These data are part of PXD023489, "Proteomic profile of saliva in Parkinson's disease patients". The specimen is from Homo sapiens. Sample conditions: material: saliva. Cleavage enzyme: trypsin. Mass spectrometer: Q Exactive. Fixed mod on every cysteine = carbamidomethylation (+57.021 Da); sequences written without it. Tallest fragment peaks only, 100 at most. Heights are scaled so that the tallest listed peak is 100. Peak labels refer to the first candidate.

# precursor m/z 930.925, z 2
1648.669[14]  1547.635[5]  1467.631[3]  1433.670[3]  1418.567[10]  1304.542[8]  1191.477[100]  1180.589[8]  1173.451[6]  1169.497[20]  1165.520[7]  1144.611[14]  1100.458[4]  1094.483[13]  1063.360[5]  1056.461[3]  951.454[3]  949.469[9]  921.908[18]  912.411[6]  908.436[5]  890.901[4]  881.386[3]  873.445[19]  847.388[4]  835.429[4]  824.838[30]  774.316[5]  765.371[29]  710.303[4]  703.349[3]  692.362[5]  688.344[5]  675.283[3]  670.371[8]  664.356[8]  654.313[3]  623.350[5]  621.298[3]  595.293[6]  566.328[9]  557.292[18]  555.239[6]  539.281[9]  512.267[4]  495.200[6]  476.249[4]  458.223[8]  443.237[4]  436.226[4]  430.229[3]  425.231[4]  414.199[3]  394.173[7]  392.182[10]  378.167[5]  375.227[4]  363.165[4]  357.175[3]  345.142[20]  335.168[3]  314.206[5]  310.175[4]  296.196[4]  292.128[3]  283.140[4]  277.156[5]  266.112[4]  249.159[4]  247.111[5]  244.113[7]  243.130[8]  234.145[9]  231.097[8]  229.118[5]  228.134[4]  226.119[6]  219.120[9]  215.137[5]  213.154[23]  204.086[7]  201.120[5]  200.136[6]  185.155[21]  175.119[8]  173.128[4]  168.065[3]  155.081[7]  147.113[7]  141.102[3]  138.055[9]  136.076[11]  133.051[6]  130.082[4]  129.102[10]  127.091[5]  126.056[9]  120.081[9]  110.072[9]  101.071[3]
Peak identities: nothing assigned
Best candidate: none found